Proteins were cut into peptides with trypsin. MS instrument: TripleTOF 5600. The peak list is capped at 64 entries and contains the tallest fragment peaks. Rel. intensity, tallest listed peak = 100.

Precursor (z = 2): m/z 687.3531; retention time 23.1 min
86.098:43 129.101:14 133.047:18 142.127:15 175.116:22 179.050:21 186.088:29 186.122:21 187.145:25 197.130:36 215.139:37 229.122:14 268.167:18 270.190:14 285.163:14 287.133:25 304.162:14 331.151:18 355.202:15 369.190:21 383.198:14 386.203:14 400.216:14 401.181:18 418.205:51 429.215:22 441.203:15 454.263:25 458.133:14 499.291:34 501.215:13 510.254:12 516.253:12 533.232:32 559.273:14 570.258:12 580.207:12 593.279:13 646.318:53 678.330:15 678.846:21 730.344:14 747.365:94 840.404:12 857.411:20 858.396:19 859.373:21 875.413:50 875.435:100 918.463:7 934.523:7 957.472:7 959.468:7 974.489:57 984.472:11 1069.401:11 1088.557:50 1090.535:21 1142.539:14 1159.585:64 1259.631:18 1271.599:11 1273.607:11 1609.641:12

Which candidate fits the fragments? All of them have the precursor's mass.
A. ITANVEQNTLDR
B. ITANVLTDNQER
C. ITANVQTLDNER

Selected: C, ITANVQTLDNER.

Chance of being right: 99%
Matched peaks:
175.116 y1
304.162 y2
418.205 y3
533.232 y4
646.318 y5
747.365 y6
875.413 y7
974.489 y8
1088.557 y9
1159.585 y10
215.139 b2
400.216 b4
499.291 b5
287.133 y2-NH3
401.181 y3-NH3
730.344 y6-NH3
857.411 y7-H2O
858.396 y7-NH3
429.215 y7-H2O 2+
957.472 y8-NH3
1142.539 y10-NH3
197.130 b2-H2O
268.167 b3-H2O
383.198 b4-NH3
187.145 a2
678.846 precursor-NH3 2+
186.088 int AN
229.122 int LD
386.203 int TANV
86.098 Imm-L/I